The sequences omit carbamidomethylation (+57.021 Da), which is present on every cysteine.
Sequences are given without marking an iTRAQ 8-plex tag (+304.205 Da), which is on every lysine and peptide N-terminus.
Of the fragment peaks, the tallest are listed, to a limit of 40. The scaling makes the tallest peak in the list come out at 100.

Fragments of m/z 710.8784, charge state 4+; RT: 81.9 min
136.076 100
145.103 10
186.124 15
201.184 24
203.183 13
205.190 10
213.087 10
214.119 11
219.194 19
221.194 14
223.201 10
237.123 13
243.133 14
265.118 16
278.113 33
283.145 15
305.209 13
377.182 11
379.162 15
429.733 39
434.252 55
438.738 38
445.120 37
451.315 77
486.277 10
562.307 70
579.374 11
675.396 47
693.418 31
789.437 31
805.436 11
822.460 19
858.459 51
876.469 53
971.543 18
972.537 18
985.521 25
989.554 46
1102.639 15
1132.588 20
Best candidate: EQLNSLLETYNVFYENQK
ID confidence: 99%
Also possible: n/a
Molecular formula: C114[13C]14H198N30[15N]2O40; Calculated mass: 2839.4853 Da; Explained intensity: 76%; Backbone bonds with an ion: 13 of 17; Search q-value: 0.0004; Neutral mass: 2839.484 Da; Order not fixed by the main ion series: E8-V12
Fragment annotation: 136.076 (immonium Y), 186.124 (internal-NV-CO), 214.119 (internal-NV), 237.123 (internal-TY-CO), 243.133 (internal-LE), 265.118 (internal-TY), 278.113 (internal-YN), 305.209 (intact tag), 377.182 (internal-YNV), 379.162 (internal-TYN), 434.252 (b1), 451.315 (y1), 562.307 (b2), 579.374 (y2), 675.396 (b3), 693.418 (y3), 789.437 (b4), 822.460 (y4), 858.459 (b5-H2O), 876.469 (b5), 971.543 (b6-H2O), 972.537 (b6-H2O isotope), 985.521 (y5), 989.554 (b6), 1102.639 (b7), 1132.588 (y6)

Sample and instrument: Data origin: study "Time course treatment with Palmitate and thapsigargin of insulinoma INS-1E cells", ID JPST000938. Sample species: Rattus rattus. Conditions of this sample: material: INS-1E insulinoma cells; strain: INS-1E. Peptides were produced with trypsin as the protease. Spectra were recorded on LTQ Orbitrap Velos using HCD fragmentation.